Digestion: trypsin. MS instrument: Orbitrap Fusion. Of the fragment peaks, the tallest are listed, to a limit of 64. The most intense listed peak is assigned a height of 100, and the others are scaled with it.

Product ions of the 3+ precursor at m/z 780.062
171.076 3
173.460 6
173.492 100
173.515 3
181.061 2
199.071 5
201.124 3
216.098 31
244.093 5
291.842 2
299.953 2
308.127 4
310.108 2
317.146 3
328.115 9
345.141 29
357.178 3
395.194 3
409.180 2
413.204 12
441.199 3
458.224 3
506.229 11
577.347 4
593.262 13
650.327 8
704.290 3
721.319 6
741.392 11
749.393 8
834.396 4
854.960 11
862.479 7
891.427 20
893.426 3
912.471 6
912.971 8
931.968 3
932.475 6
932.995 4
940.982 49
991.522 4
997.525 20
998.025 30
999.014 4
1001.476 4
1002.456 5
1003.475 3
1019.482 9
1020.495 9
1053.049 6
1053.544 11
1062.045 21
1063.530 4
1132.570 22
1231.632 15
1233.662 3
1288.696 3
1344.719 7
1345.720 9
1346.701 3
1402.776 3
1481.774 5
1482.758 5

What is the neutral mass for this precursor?
A neutral mass of 2337.164 Da follows from (m/z − 1.00728) × 3.

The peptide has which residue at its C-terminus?
Lysine [K].

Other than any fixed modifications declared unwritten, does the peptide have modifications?
Yes. Modification list: carboxymethylation on C21.

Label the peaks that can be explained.
308.127 = y(2) +C[+58.0055]K; 409.180 = y(3) +T; 506.229 = y(4) +P; 593.262 = y(5) +S; 721.319 = y(6) +Q; 834.396 = y(7) +L; 891.427 = y(8) +G; 1019.482 = y(9) +Q; 1132.570 = y(10) +L; 1231.632 = y(11) +V; 1344.719 = y(12) +L; 1481.774 = y(13) +H; 741.392 = y(13)^2; 854.960 = y(16)^2 +AGV; 912.471 = y(17)^2 +D; 940.982 = y(18)^2 +G; 997.525 = y(19)^2 +L; 1062.045 = y(20)^2 +E; 216.098 = b(2) +TN; 345.141 = b(3) +E; 458.224 = b(4) +L; 704.290 = y(6)-NH3; 1001.476 = y(9)-H2O; 1002.456 = y(9)-NH3; 931.968 = y(18)-H2O^2; 932.475 = y(18)-NH3^2; 1053.049 = y(20)-H2O^2; 199.071 = b(2)-NH3; 328.115 = b(3)-NH3; 441.199 = b(4)-NH3; 317.146 = a(3); 244.093 = internal-NE; 357.178 = internal-NEL; 912.971 = y(17)^2+i; 998.025 = y(19)^2+i; 1053.544 = y(20)-H2O^2+i; 1345.720 = y(12)+i

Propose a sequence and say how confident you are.
#1 TNELGDAGVHLVLQGLQSPTC[+58.0055]K - 99%

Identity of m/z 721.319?
m/z: 721.319 | Ion: y(6) | Description: the last 6 residues (QSPTCK), charge 1+

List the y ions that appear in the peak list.
y2, y3, y4, y5, y6, y7, y8, y9, y10, y11, y12, y13, y16, y17, y18, y19 and y20.